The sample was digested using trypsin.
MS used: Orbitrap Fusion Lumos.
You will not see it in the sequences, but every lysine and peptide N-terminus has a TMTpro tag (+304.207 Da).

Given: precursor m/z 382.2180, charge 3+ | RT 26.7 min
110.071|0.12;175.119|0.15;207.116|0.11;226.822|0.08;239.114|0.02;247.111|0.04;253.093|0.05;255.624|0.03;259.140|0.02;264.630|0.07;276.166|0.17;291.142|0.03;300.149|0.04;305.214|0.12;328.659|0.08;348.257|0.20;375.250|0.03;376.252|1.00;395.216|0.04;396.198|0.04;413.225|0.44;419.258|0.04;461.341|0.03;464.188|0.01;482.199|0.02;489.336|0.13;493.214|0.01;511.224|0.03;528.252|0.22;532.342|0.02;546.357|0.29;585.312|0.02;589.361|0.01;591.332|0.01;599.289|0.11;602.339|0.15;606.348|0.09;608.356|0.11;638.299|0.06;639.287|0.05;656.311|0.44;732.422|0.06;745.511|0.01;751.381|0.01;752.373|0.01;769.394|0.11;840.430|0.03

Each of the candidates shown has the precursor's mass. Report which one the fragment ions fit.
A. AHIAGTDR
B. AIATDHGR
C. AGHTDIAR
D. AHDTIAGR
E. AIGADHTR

Answer: E
Matched b and y ions per candidate: 3 for A, 6 for B, 3 for C, 3 for D and 15 for E.

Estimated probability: 0.99
Explained peaks: 110.071: H immonium; 175.119: y1; 207.116: y3²⁺; 239.114: int. HT; 253.093: int. DH; 255.624: y4-H2O²⁺; 259.140: y2-NH3; 264.630: y4²⁺; 276.166: y2; 291.142: y5-H2O²⁺; 300.149: y5²⁺; 305.214: cleaved tag; 328.659: y6²⁺; 348.257: a1; 376.252: b1; 395.216: y3-H2O; 396.198: y3-NH3; 413.225: y3; 461.341: a2; 489.336: b2; 511.224: y4-NH3; 528.252: y4; 546.357: b3; 599.289: y5; 638.299: y6-H2O; 639.287: y6-NH3; 656.311: y6; 732.422: b5; 751.381: y7-H2O; 752.373: y7-NH3; 769.394: y7